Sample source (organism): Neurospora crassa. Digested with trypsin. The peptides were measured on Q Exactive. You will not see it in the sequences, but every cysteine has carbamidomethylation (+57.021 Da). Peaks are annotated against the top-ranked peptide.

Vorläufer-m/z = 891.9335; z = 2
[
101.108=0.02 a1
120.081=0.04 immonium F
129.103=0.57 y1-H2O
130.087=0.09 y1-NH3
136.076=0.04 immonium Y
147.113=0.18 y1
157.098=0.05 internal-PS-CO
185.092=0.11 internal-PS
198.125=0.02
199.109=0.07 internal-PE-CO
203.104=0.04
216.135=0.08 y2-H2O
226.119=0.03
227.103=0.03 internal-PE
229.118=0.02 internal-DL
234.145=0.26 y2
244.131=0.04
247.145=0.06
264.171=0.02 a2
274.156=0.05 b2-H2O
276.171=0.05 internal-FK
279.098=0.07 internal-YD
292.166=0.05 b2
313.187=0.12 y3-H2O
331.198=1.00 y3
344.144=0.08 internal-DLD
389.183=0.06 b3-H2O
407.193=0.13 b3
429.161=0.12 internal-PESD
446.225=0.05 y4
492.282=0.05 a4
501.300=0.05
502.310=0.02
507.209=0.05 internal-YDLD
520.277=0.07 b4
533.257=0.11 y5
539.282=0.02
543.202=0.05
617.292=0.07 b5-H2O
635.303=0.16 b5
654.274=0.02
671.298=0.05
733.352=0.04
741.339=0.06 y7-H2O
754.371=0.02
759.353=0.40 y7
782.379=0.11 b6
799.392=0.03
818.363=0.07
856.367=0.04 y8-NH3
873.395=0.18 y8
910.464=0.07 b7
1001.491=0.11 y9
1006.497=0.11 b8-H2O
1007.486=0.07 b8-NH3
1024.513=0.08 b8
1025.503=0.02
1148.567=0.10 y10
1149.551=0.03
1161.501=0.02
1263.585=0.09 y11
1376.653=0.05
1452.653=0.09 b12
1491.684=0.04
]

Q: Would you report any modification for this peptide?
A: No, there is none to report.

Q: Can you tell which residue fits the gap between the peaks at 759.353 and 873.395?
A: The step is 114.042; asparagine (N) has residue mass 114.043 and matches it.

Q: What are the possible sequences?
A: KYDLDFKNPESDPSK
ID confidence: 0.99
Other contenders: none

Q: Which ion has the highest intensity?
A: m/z 331.198 = y3; the last 3 residues (PSK), charge 1+.

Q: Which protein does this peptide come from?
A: Enolase (emp-7, Q7RV85), residues 259 to 273.

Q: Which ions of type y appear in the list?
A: y1, y2, y3, y4, y5, y7, y8, y9, y10 and y11.